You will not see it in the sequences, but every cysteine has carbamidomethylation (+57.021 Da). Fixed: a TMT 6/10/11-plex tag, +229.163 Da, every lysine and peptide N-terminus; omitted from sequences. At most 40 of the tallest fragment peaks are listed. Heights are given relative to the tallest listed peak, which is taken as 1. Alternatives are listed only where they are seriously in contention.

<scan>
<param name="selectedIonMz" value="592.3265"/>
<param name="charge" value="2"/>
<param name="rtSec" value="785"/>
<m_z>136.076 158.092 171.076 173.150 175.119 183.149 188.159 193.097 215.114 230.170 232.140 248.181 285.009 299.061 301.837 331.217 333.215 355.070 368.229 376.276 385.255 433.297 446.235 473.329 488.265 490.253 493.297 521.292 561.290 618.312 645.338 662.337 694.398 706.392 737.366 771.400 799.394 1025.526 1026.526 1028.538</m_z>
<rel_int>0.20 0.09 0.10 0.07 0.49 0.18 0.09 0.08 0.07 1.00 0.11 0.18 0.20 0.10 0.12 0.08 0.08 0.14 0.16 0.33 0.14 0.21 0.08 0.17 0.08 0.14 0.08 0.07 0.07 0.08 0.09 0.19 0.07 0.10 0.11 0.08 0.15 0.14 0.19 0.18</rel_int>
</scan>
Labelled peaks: y1 +R (175.119); y3 +PI (385.255); y6 +ATH (694.398); b2 +ME (490.253); b3 +A (561.290); b4 +T (662.337); b5 +H (799.394); y1-17 (158.092); y3-17 (368.229); a1 (333.215); a5 (771.400); cleaved tag (230.170)
First choice: MEATHPIR, probability 98%
Modified residues: only the fixed ones
Elemental formula: C48[13C]4H87N14[15N]O14S
Error: +0.2 ppm
Explained intensity: 42%
Backbone bonds with an ion: 5 of 7
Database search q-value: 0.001
Source protein: 14-3-3zeta (A0A977THL2)
Protein positions: 187-194
Order not fixed by the main ion series: M1-E2, P6-I7

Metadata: This sample is of Haliotis discus hannai origin. Proteins were digested with trypsin. MS instrument: LTQ FT | fragmentation: HCD.